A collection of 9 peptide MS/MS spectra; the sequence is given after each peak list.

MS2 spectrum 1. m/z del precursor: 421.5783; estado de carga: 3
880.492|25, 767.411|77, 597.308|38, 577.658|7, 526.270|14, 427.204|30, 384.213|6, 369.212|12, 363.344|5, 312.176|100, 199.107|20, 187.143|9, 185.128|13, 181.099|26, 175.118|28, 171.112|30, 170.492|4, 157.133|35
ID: LAPTIGIAVDHR
Conf.: 99%
Alternatives: none found
Fragment assignments: {"175.118": "y1+ +R", "312.176": "y2+ +H", "427.204": "y3+ +D", "526.270": "y4+ +V", "597.308": "y5+ +A", "767.411": "y7+ +GI", "384.213": "y7++", "880.492": "y8+ +I", "185.128": "b2+ +LA", "157.133": "a2+", "171.112": "int. IG", "199.107": "int. PT", "369.212": "int. PTIG"}

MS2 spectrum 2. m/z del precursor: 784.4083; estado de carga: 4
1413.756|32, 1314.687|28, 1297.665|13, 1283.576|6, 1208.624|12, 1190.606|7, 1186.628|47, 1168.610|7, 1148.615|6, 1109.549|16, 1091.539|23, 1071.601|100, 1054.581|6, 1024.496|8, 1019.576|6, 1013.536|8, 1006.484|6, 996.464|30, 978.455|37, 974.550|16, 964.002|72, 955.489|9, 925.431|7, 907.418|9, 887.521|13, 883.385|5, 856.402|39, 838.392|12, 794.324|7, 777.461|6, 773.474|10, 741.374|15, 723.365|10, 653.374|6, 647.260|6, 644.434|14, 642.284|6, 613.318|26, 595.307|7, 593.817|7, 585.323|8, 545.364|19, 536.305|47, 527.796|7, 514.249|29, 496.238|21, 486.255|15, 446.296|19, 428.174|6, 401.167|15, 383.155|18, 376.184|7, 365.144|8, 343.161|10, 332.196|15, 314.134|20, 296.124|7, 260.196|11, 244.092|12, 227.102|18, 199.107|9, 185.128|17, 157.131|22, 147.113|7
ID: AIFLDYDGTLVPESSIVQDPSNEVVSVLK
Conf.: 99%
Alternatives: none found
Fragment assignments: {"147.113": "y1+ +K", "260.196": "y2+ +L", "446.296": "y4+ +SV", "545.364": "y5+ +V", "644.434": "y6+ +V", "773.474": "y7+ +E", "887.521": "y8+ +N", "974.550": "y9+ +S", "1071.601": "y10+ +P", "536.305": "y10++", "1186.628": "y11+ +D", "593.817": "y11++", "1314.687": "y12+ +Q", "1413.756": "y13+ +V", "964.002": "y18++", "1013.536": "y19++ +V", "185.128": "b2+ +AI", "332.196": "b3+ +F", "723.365": "b6+ +LDY", "838.392": "b7+ +D", "996.464": "b9+ +GT", "1109.549": "b10+ +L", "1208.624": "b11+ +V", "1054.581": "y10-NH3+", "527.796": "y10-NH3++", "1168.610": "y11-H2O+", "1297.665": "y12-NH3+", "955.489": "y18-NH3++", "978.455": "b9-H2O+", "1091.539": "b10-H2O+", "1190.606": "b11-H2O+", "157.131": "a2+", "199.107": "int. PE-CO", "227.102": "int. PE", "244.092": "int. QD", "296.124": "int. PES-H2O", "314.134": "int. PES", "343.161": "int. VQD", "376.184": "int. FLD", "401.167": "int. PESS", "428.174": "int. QDPS", "514.249": "int. PESSI", "613.318": "int. PESSIV"}

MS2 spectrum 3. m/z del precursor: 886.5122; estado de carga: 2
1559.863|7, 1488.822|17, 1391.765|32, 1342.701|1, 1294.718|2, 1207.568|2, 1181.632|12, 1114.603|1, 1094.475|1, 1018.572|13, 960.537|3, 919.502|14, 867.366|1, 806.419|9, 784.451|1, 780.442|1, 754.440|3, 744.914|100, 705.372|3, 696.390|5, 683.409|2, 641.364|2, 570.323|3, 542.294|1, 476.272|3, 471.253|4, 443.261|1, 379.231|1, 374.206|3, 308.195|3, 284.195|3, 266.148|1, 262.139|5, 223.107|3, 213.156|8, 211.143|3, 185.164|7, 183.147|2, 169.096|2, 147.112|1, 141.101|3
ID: LVAPPLYVLTTQTLDK
Conf.: 99%
Alternatives: none found
Fragment assignments: {"147.112": "y1+ +K", "262.139": "y2+ +D", "476.272": "y4+ +TL", "705.372": "y6+ +TQ", "806.419": "y7+ +T", "919.502": "y8+ +L", "1018.572": "y9+ +V", "1181.632": "y10+ +Y", "1294.718": "y11+ +L", "1391.765": "y12+ +P", "696.390": "y12++", "1488.822": "y13+ +P", "744.914": "y13++", "1559.863": "y14+ +A", "780.442": "y14++", "213.156": "b2+ +LV", "284.195": "b3+ +A", "754.440": "b7+", "185.164": "a2+", "141.101": "int. AP-CO", "169.096": "int. AP", "183.147": "int. PL-CO", "211.143": "int. PL", "266.148": "int. APP", "308.195": "int. PPL", "374.206": "int. PLY", "379.231": "int. APPL", "570.323": "int. PPLYV", "683.409": "int. PPLYVL"}

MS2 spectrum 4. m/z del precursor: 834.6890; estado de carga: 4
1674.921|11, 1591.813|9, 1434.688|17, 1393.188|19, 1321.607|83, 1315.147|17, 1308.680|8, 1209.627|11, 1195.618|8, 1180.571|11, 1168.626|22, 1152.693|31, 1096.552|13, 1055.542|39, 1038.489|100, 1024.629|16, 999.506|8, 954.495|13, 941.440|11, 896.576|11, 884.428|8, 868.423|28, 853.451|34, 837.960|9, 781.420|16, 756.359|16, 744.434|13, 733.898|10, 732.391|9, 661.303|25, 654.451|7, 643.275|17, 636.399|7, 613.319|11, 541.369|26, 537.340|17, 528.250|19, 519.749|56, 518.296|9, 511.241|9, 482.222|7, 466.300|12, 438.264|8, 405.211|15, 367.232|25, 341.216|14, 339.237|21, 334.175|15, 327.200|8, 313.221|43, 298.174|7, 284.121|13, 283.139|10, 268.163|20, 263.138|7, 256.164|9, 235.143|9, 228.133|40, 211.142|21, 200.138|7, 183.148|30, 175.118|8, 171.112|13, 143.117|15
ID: LGGIPIGVVAVETQTVMHVIPADPGQLDSHER
Conf.: 99%
Alternatives: none found
Fragment assignments: {"175.118": "y1+ +R", "528.250": "y4+ +SHE", "643.275": "y5+ +D", "756.359": "y6+ +L", "941.440": "y8+ +GQ", "1038.489": "y9+ +P", "519.749": "y9++", "1321.607": "y12+ +PAD", "661.303": "y12++", "1434.688": "y13+ +I", "1180.571": "y21++", "1315.147": "y24++ +VAV", "1393.188": "y26++ +GV", "171.112": "b2+ +LG", "228.133": "b3+ +G", "341.216": "b4+ +I", "438.264": "b5+ +P", "143.117": "a2+", "200.138": "a3+", "313.221": "a4+", "183.148": "int. IP-CO", "211.142": "int. IP", "256.164": "int. GVV", "268.163": "int. GIP", "283.139": "int. PGQ", "284.121": "int. PAD", "327.200": "int. GVVA", "367.232": "int. PIGV", "466.300": "int. PIGVV", "537.340": "int. PIGVVA"}

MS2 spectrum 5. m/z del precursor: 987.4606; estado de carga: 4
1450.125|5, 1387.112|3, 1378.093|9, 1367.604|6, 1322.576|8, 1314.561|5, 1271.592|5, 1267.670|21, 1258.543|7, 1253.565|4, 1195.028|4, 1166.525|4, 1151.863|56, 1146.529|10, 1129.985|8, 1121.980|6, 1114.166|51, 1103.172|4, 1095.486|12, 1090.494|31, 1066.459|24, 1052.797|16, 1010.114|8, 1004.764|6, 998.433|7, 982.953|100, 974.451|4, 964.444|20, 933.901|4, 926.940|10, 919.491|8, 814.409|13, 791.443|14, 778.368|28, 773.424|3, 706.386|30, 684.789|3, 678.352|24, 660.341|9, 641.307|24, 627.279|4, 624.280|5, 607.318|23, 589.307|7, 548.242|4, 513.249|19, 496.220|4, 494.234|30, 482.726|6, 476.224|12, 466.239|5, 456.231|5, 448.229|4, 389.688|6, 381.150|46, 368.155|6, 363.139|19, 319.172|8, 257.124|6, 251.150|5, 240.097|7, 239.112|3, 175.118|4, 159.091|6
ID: ENHLLALQQQQQQQQHQQQNENSAMWHQGHGSR
Conf.: 99%
Alternatives: none found
Fragment assignments: {"175.118": "y1+ +R", "319.172": "y3+ +GS", "456.231": "y4+ +H", "513.249": "y5+ +G", "641.307": "y6+ +Q", "778.368": "y7+ +H", "389.688": "y7++", "964.444": "y8+ +W", "482.726": "y8++", "1095.486": "y9+ +M", "548.242": "y9++", "1166.525": "y10+ +A", "1253.565": "y11+ +S", "627.279": "y11++", "1367.604": "y12+ +N", "933.901": "y16++", "1066.459": "y18++ +HQ", "1258.543": "y21++ +QQQ", "1322.576": "y22++ +Q", "1010.114": "y25+++ +QQQ", "1052.797": "y26+++ +Q", "1090.494": "y27+++ +L", "1114.166": "y28+++ +A", "1151.863": "y29+++ +L", "381.150": "b3+ +ENH", "494.234": "b4+ +L", "607.318": "b5+ +L", "678.352": "b6+ +A", "791.443": "b7+ +L", "919.491": "b8+ +Q", "496.220": "y5-NH3+", "624.280": "y6-NH3+", "1121.980": "y19-NH3++", "1378.093": "y23-NH3++", "363.139": "b3-H2O+", "476.224": "b4-H2O+", "589.307": "b5-H2O+", "660.341": "b6-H2O+", "773.424": "b7-H2O+", "466.239": "a4+", "982.953": "parent-H2O++++", "251.150": "int. HL", "257.124": "int. QQ", "159.091": "Imm-W"}

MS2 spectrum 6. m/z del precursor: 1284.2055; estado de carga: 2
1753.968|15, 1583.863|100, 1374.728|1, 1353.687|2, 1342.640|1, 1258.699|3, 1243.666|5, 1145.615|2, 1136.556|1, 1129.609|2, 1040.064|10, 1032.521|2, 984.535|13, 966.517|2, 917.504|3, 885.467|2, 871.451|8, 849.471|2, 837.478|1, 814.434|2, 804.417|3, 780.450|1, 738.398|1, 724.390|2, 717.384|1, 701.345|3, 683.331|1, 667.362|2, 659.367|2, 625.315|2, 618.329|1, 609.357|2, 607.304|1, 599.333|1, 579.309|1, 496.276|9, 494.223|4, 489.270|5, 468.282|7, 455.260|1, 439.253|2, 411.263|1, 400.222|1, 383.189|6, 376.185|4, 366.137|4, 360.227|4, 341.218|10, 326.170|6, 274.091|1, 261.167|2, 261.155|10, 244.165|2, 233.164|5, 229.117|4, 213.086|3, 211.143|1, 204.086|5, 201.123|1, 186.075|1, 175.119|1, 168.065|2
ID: IFVEPDLGIPLDLLDLSVYNPPK
Conf.: 99%
Alternatives: none found
Fragment assignments: {"244.165": "y2+ +PK", "341.218": "y3+ +P", "455.260": "y4+ +N", "618.329": "y5+ +Y", "717.384": "y6+ +V", "804.417": "y7+ +S", "917.504": "y8+ +L", "1032.521": "y9+ +D", "1145.615": "y10+ +L", "1258.699": "y11+ +L", "1583.863": "y14+ +PLD", "1753.968": "y16+ +GI", "1040.064": "y19++ +PDL", "261.155": "b2+ +IF", "360.227": "b3+ +V", "489.270": "b4+ +E", "701.345": "b6+ +PD", "814.434": "b7+ +L", "871.451": "b8+ +G", "984.535": "b9+ +I", "683.331": "b6-H2O+", "966.517": "b9-H2O+", "233.164": "a2+", "201.123": "int. LS", "211.143": "int. IP", "213.086": "int. PD", "229.117": "int. VE", "326.170": "int. VEP", "376.185": "int. FVE", "383.189": "int. PDLG", "439.253": "int. IPLD", "496.276": "int. PDLGI", "667.362": "int. PLDLLD"}

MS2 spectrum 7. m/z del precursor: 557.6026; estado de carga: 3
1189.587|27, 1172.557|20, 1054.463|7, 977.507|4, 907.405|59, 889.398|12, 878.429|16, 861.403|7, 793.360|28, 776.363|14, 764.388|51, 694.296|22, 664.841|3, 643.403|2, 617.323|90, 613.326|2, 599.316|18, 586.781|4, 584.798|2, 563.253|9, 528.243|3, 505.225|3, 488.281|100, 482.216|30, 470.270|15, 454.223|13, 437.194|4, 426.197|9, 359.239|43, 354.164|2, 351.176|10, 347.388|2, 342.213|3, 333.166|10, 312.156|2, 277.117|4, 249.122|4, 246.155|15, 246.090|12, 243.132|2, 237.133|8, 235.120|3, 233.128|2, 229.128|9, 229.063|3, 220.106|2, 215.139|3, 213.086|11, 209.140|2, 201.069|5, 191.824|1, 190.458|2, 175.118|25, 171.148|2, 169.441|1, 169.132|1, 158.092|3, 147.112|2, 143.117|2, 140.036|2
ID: MNVHPDVNFEELAR
Conf.: 99%
Alternatives: none found
Fragment assignments: {"175.118": "y1+ +R", "246.155": "y2+ +A", "359.239": "y3+ +L", "488.281": "y4+ +E", "617.323": "y5+ +E", "764.388": "y6+ +F", "878.429": "y7+ +N", "977.507": "y8+ +V", "1189.587": "y10+ +PD", "246.090": "b2+ +MN", "482.216": "b4+ +VH", "694.296": "b6+ +PD", "793.360": "b7+ +V", "907.405": "b8+ +N", "158.092": "y1-NH3+", "229.128": "y2-NH3+", "342.213": "y3-NH3+", "470.270": "y4-H2O+", "599.316": "y5-H2O+", "861.403": "y7-NH3+", "1172.557": "y10-NH3+", "586.781": "y10-NH3++", "229.063": "b2-NH3+", "889.398": "b8-H2O+", "454.223": "a4+", "209.140": "int. VH-CO", "213.086": "int. PD", "215.139": "int. EL-CO", "235.120": "int. HP", "237.133": "int. VH", "243.132": "int. EL", "249.122": "int. FE-CO", "277.117": "int. FE", "312.156": "int. PDV", "351.176": "int. NVH", "426.197": "int. PDVN"}

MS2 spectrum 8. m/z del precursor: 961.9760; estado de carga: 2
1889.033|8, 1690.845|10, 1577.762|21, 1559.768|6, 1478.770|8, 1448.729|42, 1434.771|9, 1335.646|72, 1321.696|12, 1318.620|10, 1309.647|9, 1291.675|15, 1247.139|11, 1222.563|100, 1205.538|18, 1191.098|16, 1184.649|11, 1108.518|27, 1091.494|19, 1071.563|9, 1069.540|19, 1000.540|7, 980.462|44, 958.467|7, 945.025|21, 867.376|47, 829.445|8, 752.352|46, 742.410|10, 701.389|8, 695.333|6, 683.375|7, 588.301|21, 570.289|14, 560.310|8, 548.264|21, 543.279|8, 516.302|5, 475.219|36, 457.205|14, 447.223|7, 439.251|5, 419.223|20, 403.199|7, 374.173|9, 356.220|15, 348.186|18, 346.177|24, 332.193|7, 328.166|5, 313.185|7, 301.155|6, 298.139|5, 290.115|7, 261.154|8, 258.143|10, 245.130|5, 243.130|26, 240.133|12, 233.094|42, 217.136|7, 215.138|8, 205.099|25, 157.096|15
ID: TMLELLNQLDGFEASNK
Conf.: 99%
Alternatives: none found
Fragment assignments: {"261.154": "y2+ +NK", "348.186": "y3+ +S", "419.223": "y4+ +A", "548.264": "y5+ +E", "695.333": "y6+ +F", "752.352": "y7+ +G", "867.376": "y8+ +D", "980.462": "y9+ +L", "1108.518": "y10+ +Q", "1222.563": "y11+ +N", "1335.646": "y12+ +L", "1448.729": "y13+ +L", "1577.762": "y14+ +E", "1690.845": "y15+ +L", "233.094": "b2+ +TM", "346.177": "b3+ +L", "475.219": "b4+ +E", "588.301": "b5+ +L", "701.389": "b6+ +L", "1091.494": "y10-NH3+", "1205.538": "y11-NH3+", "1318.620": "y12-NH3+", "1559.768": "y14-H2O+", "328.166": "b3-H2O+", "457.205": "b4-H2O+", "570.289": "b5-H2O+", "683.375": "b6-H2O+", "205.099": "a2+", "447.223": "a4+", "560.310": "a5+", "215.138": "int. LE-CO", "217.136": "int. ML-CO", "243.130": "int. LE", "245.130": "int. ML", "374.173": "int. MLE"}

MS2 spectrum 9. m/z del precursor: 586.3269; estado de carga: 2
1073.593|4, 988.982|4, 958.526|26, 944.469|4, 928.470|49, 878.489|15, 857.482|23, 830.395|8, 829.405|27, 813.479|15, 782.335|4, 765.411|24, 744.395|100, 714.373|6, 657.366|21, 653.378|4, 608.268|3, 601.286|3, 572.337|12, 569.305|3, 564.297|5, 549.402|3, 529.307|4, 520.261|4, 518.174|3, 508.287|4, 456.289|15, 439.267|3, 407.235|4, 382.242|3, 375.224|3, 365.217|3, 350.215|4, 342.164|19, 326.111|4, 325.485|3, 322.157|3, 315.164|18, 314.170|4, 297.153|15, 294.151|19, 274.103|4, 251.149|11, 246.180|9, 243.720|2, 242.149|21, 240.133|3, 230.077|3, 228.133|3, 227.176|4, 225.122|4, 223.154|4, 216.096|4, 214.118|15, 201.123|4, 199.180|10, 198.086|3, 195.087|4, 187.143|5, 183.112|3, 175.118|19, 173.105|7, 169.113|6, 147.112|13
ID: VNTISAGPLGSR
Conf.: 85%
Alternatives: none found
Fragment assignments: {"175.118": "y1+ +R", "529.307": "y5+", "657.366": "y7+ +AG", "744.395": "y8+ +S", "857.482": "y9+ +I", "958.526": "y10+ +T", "214.118": "b2+ +VN", "315.164": "b3+ +T", "569.305": "y6-NH3+", "297.153": "b3-H2O+", "198.086": "int. SAG-H2O", "216.096": "int. SAG"}

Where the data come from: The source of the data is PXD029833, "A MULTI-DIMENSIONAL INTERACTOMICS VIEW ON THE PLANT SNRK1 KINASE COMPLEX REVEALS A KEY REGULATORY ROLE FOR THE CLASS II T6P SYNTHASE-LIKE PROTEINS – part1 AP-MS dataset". The analysed material came from Arabidopsis thaliana. The proteins had been digested by trypsin.